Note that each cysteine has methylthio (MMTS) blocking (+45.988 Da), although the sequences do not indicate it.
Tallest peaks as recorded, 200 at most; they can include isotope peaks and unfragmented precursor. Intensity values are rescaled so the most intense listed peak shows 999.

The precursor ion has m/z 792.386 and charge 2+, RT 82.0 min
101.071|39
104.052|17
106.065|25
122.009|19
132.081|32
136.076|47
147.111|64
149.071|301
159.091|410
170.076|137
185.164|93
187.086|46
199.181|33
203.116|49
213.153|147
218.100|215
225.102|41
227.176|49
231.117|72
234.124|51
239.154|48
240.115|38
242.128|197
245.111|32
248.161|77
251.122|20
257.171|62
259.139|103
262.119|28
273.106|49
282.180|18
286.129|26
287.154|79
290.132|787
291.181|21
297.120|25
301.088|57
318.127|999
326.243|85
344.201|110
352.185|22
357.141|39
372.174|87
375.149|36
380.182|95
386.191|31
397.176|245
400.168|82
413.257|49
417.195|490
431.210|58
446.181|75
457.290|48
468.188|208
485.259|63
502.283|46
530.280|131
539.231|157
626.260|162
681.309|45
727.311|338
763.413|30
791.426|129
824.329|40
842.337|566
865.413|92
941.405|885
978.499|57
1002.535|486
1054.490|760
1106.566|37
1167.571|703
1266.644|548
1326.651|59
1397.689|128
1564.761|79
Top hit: WMVLLVDTSAACTK
Chance of being right: 99%
Runners-up: none
PTMs: only the fixed ones; Formula: C69H114N16O20S3; Calculated monoisotopic mass: 1582.7557 Da; Matched intensity: 65%; Backbone bonds with an ion: 11 of 13; Measured neutral mass: 1582.757 Da
Annotated peaks: 104.05 M immonium; 147.11 y(1); 159.09 W immonium; 199.18 int(LL-CO); 227.18 int(LL); 231.12 int(MV); 248.16 y(2); 290.13 a(2); 318.13 b(2); 326.24 int(VLL); 344.20 int(MVL); 375.15 int(DTSA); 417.20 b(3); 502.28 a(4); 530.28 b(4); 539.23 y(5); 626.26 y(6); 727.31 y(7); 824.33 y(8)-H2O; 842.34 y(8); 941.41 y(9); 1054.49 y(10); 1167.57 y(11); 1266.64 y(12); 1397.69 y(13)

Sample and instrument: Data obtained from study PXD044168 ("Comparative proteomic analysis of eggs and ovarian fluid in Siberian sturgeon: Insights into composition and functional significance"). The biological source of the sample is Acipenser baerii. Digestion of the proteins employed trypsin. Data acquired on Orbitrap Exploris 480.